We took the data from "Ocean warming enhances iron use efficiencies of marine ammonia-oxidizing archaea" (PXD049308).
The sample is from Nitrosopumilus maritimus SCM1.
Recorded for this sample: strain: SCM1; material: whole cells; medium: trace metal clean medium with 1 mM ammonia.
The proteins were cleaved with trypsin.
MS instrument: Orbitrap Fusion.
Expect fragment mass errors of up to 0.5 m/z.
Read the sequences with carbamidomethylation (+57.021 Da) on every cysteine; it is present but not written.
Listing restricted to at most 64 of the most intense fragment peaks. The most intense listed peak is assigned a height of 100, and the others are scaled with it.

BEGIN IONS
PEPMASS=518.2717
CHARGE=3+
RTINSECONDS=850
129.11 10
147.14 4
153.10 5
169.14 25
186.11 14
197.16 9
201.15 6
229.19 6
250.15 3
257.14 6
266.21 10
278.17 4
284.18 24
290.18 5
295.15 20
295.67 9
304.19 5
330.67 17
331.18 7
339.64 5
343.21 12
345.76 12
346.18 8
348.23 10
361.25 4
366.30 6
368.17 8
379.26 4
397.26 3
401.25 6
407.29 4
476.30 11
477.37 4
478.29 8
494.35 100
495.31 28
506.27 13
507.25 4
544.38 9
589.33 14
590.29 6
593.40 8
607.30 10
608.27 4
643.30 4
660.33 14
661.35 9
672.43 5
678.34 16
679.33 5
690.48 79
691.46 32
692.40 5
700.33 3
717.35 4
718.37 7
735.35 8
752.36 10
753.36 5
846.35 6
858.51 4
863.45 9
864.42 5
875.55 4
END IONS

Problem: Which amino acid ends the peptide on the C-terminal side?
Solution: Lysine [K].

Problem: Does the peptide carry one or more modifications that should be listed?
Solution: None to report.

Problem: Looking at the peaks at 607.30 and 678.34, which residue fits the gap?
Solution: The observed gap, 71.04, agrees with the residue mass of alanine (A), 71.04.

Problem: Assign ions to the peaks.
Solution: y1 +K (147.14); y2 +H (284.18); y3 +L (397.26); y4 +P (494.35); y5 +V (593.40); y6 +P (690.48); y6(2+) (345.76); y8 +GQ (875.55); b2 +PM (229.19); b3 +N (343.21); b4 +Y (506.27); b5 +T (607.30); b6 +A (678.34); b7 +G (735.35); b7(2+) (368.17); b8 +Q (863.45); y1-18 (129.11); y2-18 (266.21); y3-18 (379.26); y4-18 (476.30); y6-18 (672.43); y8-17 (858.51); b5-18 (589.33); b6-18 (660.33); b7-18 (717.35); b7-17 (718.37); b8-17 (846.35); a2 (201.15); a4 (478.29); y4 iso1 (495.31); b4 iso1 (507.25); b5 iso1 (608.27); b6 iso1 (679.33); y6 iso1 (691.46); b8 iso1 (864.42)

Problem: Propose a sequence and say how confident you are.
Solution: PMNYTAGQPVPLHK
Posterior probability: 0.99

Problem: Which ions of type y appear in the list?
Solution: y1, y2, y3, y4, y5, y6 and y8.

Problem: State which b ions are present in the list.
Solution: b2, b3, b4, b5, b6, b7 and b8.

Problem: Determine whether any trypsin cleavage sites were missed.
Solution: Zero missed sites.

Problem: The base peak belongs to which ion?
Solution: For m/z 494.35, the assignment is y4: the last 4 residues (PLHK), charge 1+.